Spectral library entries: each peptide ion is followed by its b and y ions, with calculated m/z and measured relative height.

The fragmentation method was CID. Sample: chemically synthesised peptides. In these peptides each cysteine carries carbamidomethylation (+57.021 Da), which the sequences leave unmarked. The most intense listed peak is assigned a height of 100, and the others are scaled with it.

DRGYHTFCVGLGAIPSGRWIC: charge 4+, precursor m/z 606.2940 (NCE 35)
{179.048, 1} y1,
{244.114, 1} b6³⁺,
{246.614, 1} b4²⁺,
{272.135, 1} b2,
{292.133, 1} y2,
{293.137, 1} b7³⁺,
{315.143, 1} b5²⁺,
{329.157, 1} b3,
{346.171, 1} y5²⁺,
{346.480, 1} b8³⁺,
{365.667, 1} b6²⁺,
{379.503, 1} b9³⁺,
{389.687, 1} y6²⁺,
{398.510, 1} b10³⁺,
{436.205, 1} b11³⁺,
{455.212, 4} b12³⁺,
{478.212, 1} y3,
{492.220, 1} b4,
{494.755, 1} y8²⁺,
{519.217, 1} b8²⁺,
{530.274, 2} y9²⁺,
{548.937, 2} b15³⁺,
{558.785, 1} y10²⁺,
{568.751, 2} b9²⁺,
{597.261, 3} b10²⁺,
{615.327, 1} y11²⁺,
{629.279, 1} b5,
{634.313, 1} y4,
{644.319, 1} y17³⁺,
{653.803, 1} b11²⁺,
{682.314, 14} b12²⁺,
{691.334, 3} y5,
{693.372, 1} y13²⁺,
{698.673, 1} y18³⁺,
{711.015, 4} b19³⁺,
{717.680, 57} y19³⁺,
{717.833, 57} b13²⁺,
{730.327, 1} b6,
{769.714, 1} y20³⁺,
{774.375, 100} b14²⁺,
{778.366, 3} y6,
{866.417, 1} b16²⁺,
{875.419, 38} y7,
{877.395, 6} b7,
{897.445, 1} y16²⁺,
{972.979, 1} b18²⁺,
{988.503, 1} y8,
{1037.426, 1} b8,
{1047.506, 1} y18²⁺,
{1059.540, 1} y9,
{1066.018, 1} b19²⁺,
{1116.562, 1} y10,
{1136.494, 1} b9,
{1193.516, 1} b10,
{1306.600, 1} b11,
{1363.621, 1} b12,
{1434.658, 1} b13

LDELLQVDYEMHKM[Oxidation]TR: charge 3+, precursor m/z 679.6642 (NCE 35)
{212.105, 1} y3²⁺,
{229.118, 8} b2,
{276.152, 1} y4²⁺,
{276.167, 1} y2,
{358.161, 15} b3,
{410.202, 1} y6²⁺,
{423.202, 2} y3,
{471.245, 17} b4,
{474.723, 2} y7²⁺,
{551.297, 2} y4,
{556.255, 10} y8²⁺,
{584.329, 10} b5,
{613.768, 22} y9²⁺,
{663.302, 34} y10²⁺,
{688.356, 1} y5,
{712.388, 5} b6,
{727.332, 79} y11²⁺,
{783.874, 100} y12²⁺,
{811.456, 5} b7,
{819.396, 1} y6,
{840.416, 38} y13²⁺,
{881.413, 1} b14²⁺,
{904.937, 72} y14²⁺,
{926.483, 2} b8,
{948.439, 1} y7,
{962.451, 28} y15²⁺,
{1089.546, 1} b9,
{1111.502, 1} y8,
{1218.589, 1} b10,
{1226.529, 1} y9,
{1325.598, 1} y10,
{1349.629, 1} b11,
{1486.688, 1} b12

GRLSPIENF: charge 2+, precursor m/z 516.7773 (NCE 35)
{166.086, 6} y1,
{214.130, 5} b2,
{256.153, 1} b5²⁺,
{280.129, 8} y2,
{312.695, 1} b6²⁺,
{327.214, 2} b3,
{377.216, 2} b7²⁺,
{409.172, 5} y3,
{414.246, 6} b4,
{434.238, 24} b8²⁺,
{488.267, 1} y8²⁺,
{511.299, 1} b5,
{522.256, 1} y4,
{619.309, 5} y5,
{624.383, 10} b6,
{706.341, 1} y6,
{753.425, 15} b7,
{819.425, 100} y7,
{867.468, 13} b8

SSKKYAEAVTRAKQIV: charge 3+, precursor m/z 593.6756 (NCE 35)
{175.071, 1} b2,
{216.134, 5} b4²⁺,
{231.170, 8} y2,
{244.166, 1} y4²⁺,
{303.166, 5} b3,
{333.184, 3} b6²⁺,
{359.229, 4} y3,
{397.706, 2} b7²⁺,
{408.259, 4} y7²⁺,
{431.261, 9} b4,
{433.224, 9} b8²⁺,
{482.759, 10} b9²⁺,
{487.324, 10} y4,
{493.311, 34} y9²⁺,
{533.282, 4} b10²⁺,
{557.833, 9} y10²⁺,
{558.361, 13} y5,
{593.351, 1} y11²⁺,
{594.325, 1} b5,
{611.333, 18} b11²⁺,
{646.852, 16} b12²⁺,
{665.362, 5} b6,
{674.883, 79} y12²⁺,
{710.899, 79} b13²⁺,
{714.462, 6} y6,
{738.930, 100} y13²⁺,
{774.928, 68} b14²⁺,
{794.404, 18} b7,
{802.978, 8} y14²⁺,
{815.510, 16} y7,
{831.470, 19} b15²⁺,
{846.494, 3} y15²⁺,
{865.441, 5} b8,
{914.578, 10} y8,
{964.510, 2} b9,
{985.615, 3} y9,
{1065.557, 1} b10,
{1114.658, 1} y10,
{1185.695, 1} y11,
{1221.659, 1} b11,
{1292.696, 1} b12

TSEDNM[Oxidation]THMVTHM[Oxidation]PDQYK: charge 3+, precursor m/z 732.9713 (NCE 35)
{277.134, 2} y4²⁺,
{310.176, 5} y2,
{318.130, 1} b3,
{399.179, 3} y6²⁺,
{433.157, 8} b4,
{438.235, 10} y3,
{466.674, 5} b8²⁺,
{467.708, 7} y7²⁺,
{518.232, 6} y8²⁺,
{532.195, 5} b9²⁺,
{547.199, 12} b5,
{553.262, 6} y4,
{567.766, 14} y9²⁺,
{632.253, 17} b11²⁺,
{633.286, 8} y10²⁺,
{650.314, 33} y5,
{700.782, 100} b12²⁺,
{701.816, 70} y11²⁺,
{752.340, 3} y12²⁺,
{774.300, 20} b13²⁺,
{795.283, 2} b7,
{797.350, 13} y6,
{822.826, 2} b14²⁺,
{880.340, 22} b15²⁺,
{882.879, 25} y14²⁺,
{932.341, 11} b8,
{934.409, 13} y7,
{940.392, 32} y15²⁺,
{944.369, 11} b16²⁺,
{1004.914, 51} y16²⁺,
{1025.901, 11} b17²⁺,
{1035.456, 11} y8,
{1063.382, 3} b9,
{1134.525, 1} y9,
{1162.450, 7} b10,
{1265.565, 2} y10,
{1400.557, 1} b12,
{1547.592, 1} b13

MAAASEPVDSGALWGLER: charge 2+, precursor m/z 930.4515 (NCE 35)
{274.122, 1} b3,
{304.162, 2} y2,
{345.159, 2} b4,
{417.246, 2} y3,
{432.191, 2} b5,
{474.267, 17} y4,
{494.764, 1} y9²⁺,
{552.278, 1} y10²⁺,
{561.234, 12} b6,
{650.338, 4} y12²⁺,
{658.286, 1} b7,
{660.346, 18} y5,
{757.355, 3} b8,
{758.376, 3} y14²⁺,
{773.430, 11} y6,
{793.894, 5} y15²⁺,
{829.413, 8} y16²⁺,
{844.468, 4} y7,
{872.382, 9} b9,
{901.489, 14} y8,
{959.414, 2} b10,
{988.521, 13} y9,
{1016.435, 3} b11,
{1087.472, 3} b12,
{1103.548, 13} y10,
{1200.557, 5} b13,
{1202.616, 3} y11,
{1299.669, 100} y12,
{1386.636, 9} b14,
{1428.712, 9} y13,
{1443.657, 1} b15,
{1515.744, 8} y14,
{1556.741, 2} b16,
{1586.781, 1} y15,
{1657.818, 1} y16,
{1685.784, 3} b17,
{1728.855, 1} y17

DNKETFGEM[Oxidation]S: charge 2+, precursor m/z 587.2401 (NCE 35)
{230.077, 7} b2,
{253.085, 36} y2,
{358.172, 12} b3,
{368.169, 1} b6²⁺,
{382.128, 7} y3,
{439.149, 66} y4,
{461.201, 2} b8²⁺,
{472.705, 1} y8²⁺,
{487.215, 26} b4,
{529.727, 7} y9²⁺,
{534.719, 78} b9²⁺,
{586.218, 1} y5,
{588.262, 1} b5,
{687.265, 33} y6,
{735.331, 100} b6,
{792.352, 11} b7,
{816.308, 33} y7,
{921.395, 50} b8,
{944.403, 24} y8,
{1068.430, 2} b9

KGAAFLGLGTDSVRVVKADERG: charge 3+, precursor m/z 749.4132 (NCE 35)
{232.140, 4} y2,
{238.137, 1} b5²⁺,
{257.161, 1} b3,
{274.127, 1} y5²⁺,
{294.679, 1} b6²⁺,
{323.190, 1} b7²⁺,
{328.198, 2} b4,
{338.175, 1} y6²⁺,
{361.183, 39} y3,
{408.242, 1} b9²⁺,
{437.243, 1} y8²⁺,
{475.266, 3} b5,
{476.210, 2} y4,
{515.294, 2} y9²⁺,
{516.280, 1} b11²⁺,
{547.247, 1} y5,
{564.828, 2} y10²⁺,
{588.350, 8} b6,
{608.344, 24} y11²⁺,
{609.330, 5} b13²⁺,
{645.372, 4} b7,
{665.857, 3} y12²⁺,
{675.342, 4} y6,
{687.380, 5} b14²⁺,
{716.381, 6} y13²⁺,
{736.915, 8} b15²⁺,
{758.456, 3} b8,
{774.410, 3} y7,
{786.449, 6} b16²⁺,
{801.434, 8} y15²⁺,
{815.477, 2} b9,
{829.945, 38} y16²⁺,
{850.496, 4} b17²⁺,
{873.479, 3} y8,
{886.487, 29} y17²⁺,
{916.525, 3} b10,
{943.528, 100} b19²⁺,
{960.021, 22} y18²⁺,
{995.539, 16} y19²⁺,
{1008.050, 8} b20²⁺,
{1029.580, 2} y9,
{1031.552, 19} b11,
{1059.569, 50} y21²⁺,
{1118.584, 1} b12,
{1128.648, 4} y10,
{1215.680, 1} y11,
{1217.652, 1} b13,
{1330.707, 1} y12,
{1373.754, 1} b14,
{1472.822, 1} b15

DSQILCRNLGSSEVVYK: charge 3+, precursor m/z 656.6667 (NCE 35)
{203.066, 1} b2,
{310.176, 25} y2,
{319.181, 1} y5²⁺,
{331.125, 7} b3,
{406.213, 2} y7²⁺,
{409.245, 5} y3,
{437.216, 3} b7²⁺,
{444.209, 13} b4,
{491.266, 2} y9²⁺,
{494.237, 18} b8²⁺,
{508.313, 5} y4,
{548.288, 3} y10²⁺,
{550.779, 92} b9²⁺,
{557.293, 13} b5,
{579.290, 19} b10²⁺,
{622.806, 28} b11²⁺,
{626.338, 21} y11²⁺,
{637.356, 13} y5,
{666.322, 4} b12²⁺,
{706.354, 40} y12²⁺,
{717.324, 4} b6,
{724.388, 13} y6,
{730.844, 3} b13²⁺,
{762.896, 36} y13²⁺,
{780.378, 11} b14²⁺,
{811.420, 22} y7,
{819.438, 32} y14²⁺,
{829.912, 100} b15²⁺,
{868.441, 73} y8,
{873.425, 4} b7,
{883.467, 9} y15²⁺,
{911.444, 12} b16²⁺,
{981.525, 5} y9,
{987.468, 8} b8,
{1095.568, 2} y10,
{1100.552, 3} b9,
{1157.573, 3} b10,
{1244.605, 1} b11

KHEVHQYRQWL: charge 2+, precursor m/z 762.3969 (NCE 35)
{266.161, 2} b2,
{316.169, 1} b5²⁺,
{318.181, 1} y2,
{380.198, 1} b6²⁺,
{383.206, 1} y5²⁺,
{395.204, 2} b3,
{446.240, 1} y3,
{447.235, 1} y6²⁺,
{461.730, 1} b7²⁺,
{494.272, 4} b4,
{515.765, 1} y7²⁺,
{539.781, 4} b8²⁺,
{565.299, 1} y8²⁺,
{602.341, 7} y4,
{603.810, 7} b9²⁺,
{629.820, 3} y9²⁺,
{631.331, 8} b5,
{696.850, 26} b10²⁺,
{698.349, 100} y10²⁺,
{765.404, 2} y5,
{893.463, 12} y6,
{922.453, 3} b7,
{1030.522, 24} y7,
{1078.554, 4} b8,
{1129.590, 16} y8,
{1206.613, 1} b9,
{1258.633, 16} y9,
{1395.692, 1} y10

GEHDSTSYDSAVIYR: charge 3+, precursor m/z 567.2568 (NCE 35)
{169.595, 1} y2²⁺,
{175.119, 2} y1,
{187.071, 1} b2,
{220.082, 1} b4²⁺,
{226.137, 1} y3²⁺,
{275.671, 6} y4²⁺,
{311.190, 2} y5²⁺,
{314.122, 1} b6²⁺,
{324.130, 1} b3,
{338.182, 25} y2,
{354.706, 6} y6²⁺,
{357.638, 3} b7²⁺,
{412.219, 6} y7²⁺,
{439.157, 9} b4,
{439.170, 9} b8²⁺,
{451.266, 75} y3,
{493.751, 4} y8²⁺,
{496.683, 26} b9²⁺,
{526.189, 5} b5,
{537.267, 6} y9²⁺,
{540.199, 36} b10²⁺,
{550.335, 100} y4,
{575.718, 14} b11²⁺,
{621.372, 21} y5,
{625.252, 58} b12²⁺,
{627.237, 6} b6,
{631.307, 1} y11²⁺,
{681.794, 25} b13²⁺,
{688.820, 3} y12²⁺,
{708.404, 16} y6,
{714.269, 8} b7,
{757.350, 1} y13²⁺,
{763.326, 9} b14²⁺,
{823.431, 10} y7,
{877.332, 6} b8,
{986.494, 1} y8,
{992.359, 5} b9,
{1073.526, 1} y9,
{1079.391, 1} b10,
{1150.428, 5} b11,
{1249.497, 1} b12

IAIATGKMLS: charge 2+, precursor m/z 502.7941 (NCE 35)
{185.128, 34} b2,
{219.134, 9} y2,
{268.149, 1} y5²⁺,
{298.213, 30} b3,
{318.673, 1} y6²⁺,
{328.211, 1} b7²⁺,
{350.174, 4} y3,
{354.191, 1} y7²⁺,
{369.250, 31} b4,
{393.731, 13} b8²⁺,
{410.733, 29} y8²⁺,
{446.252, 4} y9²⁺,
{450.273, 100} b9²⁺,
{470.297, 31} b5,
{478.269, 6} y4,
{527.319, 4} b6,
{535.291, 64} y5,
{636.339, 73} y6,
{655.414, 6} b7,
{707.376, 72} y7,
{786.454, 65} b8,
{820.460, 54} y8,
{891.497, 6} y9,
{899.538, 59} b9

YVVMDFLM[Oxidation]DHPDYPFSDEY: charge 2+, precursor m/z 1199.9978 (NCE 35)
{362.207, 3} b3,
{426.151, 1} y3,
{493.248, 2} b4,
{513.183, 7} y4,
{608.275, 6} b5,
{634.278, 2} b10²⁺,
{635.257, 1} y10²⁺,
{660.251, 6} y5,
{682.804, 1} b11²⁺,
{692.770, 1} y11²⁺,
{740.318, 8} b12²⁺,
{755.343, 8} b6,
{757.304, 100} y6,
{766.288, 2} y12²⁺,
{821.849, 2} b13²⁺,
{868.427, 14} b7,
{870.376, 6} b14²⁺,
{896.364, 2} y14²⁺,
{920.367, 25} y7,
{953.877, 4} y15²⁺,
{1015.463, 11} b8,
{1035.394, 12} y8,
{1044.940, 16} b17²⁺,
{1118.466, 5} y18²⁺,
{1130.490, 11} b9,
{1132.447, 22} y9,
{1267.549, 16} b10,
{1269.506, 20} y10,
{1364.601, 1} b11,
{1384.533, 15} y11,
{1479.628, 18} b12,
{1531.568, 24} y12,
{1642.692, 72} b13,
{1644.652, 83} y13,
{1739.744, 2} b14,
{1791.721, 8} y14,
{1886.813, 11} b15,
{1906.748, 5} y15,
{1973.845, 1} b16